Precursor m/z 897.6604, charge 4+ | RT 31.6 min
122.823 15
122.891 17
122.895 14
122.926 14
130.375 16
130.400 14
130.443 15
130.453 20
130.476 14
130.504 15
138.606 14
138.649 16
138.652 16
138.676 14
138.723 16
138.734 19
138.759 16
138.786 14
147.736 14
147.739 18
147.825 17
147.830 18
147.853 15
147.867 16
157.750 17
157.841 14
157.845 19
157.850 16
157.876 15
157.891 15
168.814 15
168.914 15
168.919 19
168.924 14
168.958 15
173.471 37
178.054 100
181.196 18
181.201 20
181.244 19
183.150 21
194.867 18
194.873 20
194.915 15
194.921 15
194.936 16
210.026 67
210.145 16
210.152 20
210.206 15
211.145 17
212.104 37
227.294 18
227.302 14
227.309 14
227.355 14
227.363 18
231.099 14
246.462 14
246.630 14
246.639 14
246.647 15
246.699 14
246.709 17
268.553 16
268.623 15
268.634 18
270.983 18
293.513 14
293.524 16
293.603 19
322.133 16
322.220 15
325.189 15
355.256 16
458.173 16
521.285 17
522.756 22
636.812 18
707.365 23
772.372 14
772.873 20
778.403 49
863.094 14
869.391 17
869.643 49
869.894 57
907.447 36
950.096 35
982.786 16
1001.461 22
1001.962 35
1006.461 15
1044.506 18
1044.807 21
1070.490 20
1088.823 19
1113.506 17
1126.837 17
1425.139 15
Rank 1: LPNMDAVDYTLESHGQTGDVGDLDHEAWAFAGR 90%
Precursor error: +1.8 ppm
Share of listed intensity explained: 26%
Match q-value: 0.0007
Observed mass: 3586.612 Da
Order not shown by the fragments: V7-E12, S13-H14, G15-D19, V20-D22, L23-D24, A29-R33
Fragment annotation: a2 183.150 | b2 211.145 | b3 325.189 | y5 521.285 | y9++ 522.756 | y11++ 636.812 | y6 707.365 | y14++ 772.372 | y14++ M+1 772.873 | y7 778.403 | y32++++ 869.391 | y32++++ M+1 869.643 | y32++++ M+2 869.894 | y8 907.447 | y27+++ 982.786 | y19++ 1001.461 | y19++ M+1 1001.962 | y28+++ 1006.461 | y9 1044.506 | y29+++ 1044.807 | y21++ 1113.506

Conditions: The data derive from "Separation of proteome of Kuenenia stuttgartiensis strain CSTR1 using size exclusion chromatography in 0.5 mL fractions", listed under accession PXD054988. Derived from Candidatus Kuenenia stuttgartensis. Sample details: run type: fraction series; strain: CSTR1; material: cell extract; extract: size exclusion fraction F4 (0.5 mL); fraction: F4. Protein cleavage by trypsin. MS/MS on Orbitrap Fusion, fragmentation by HCD.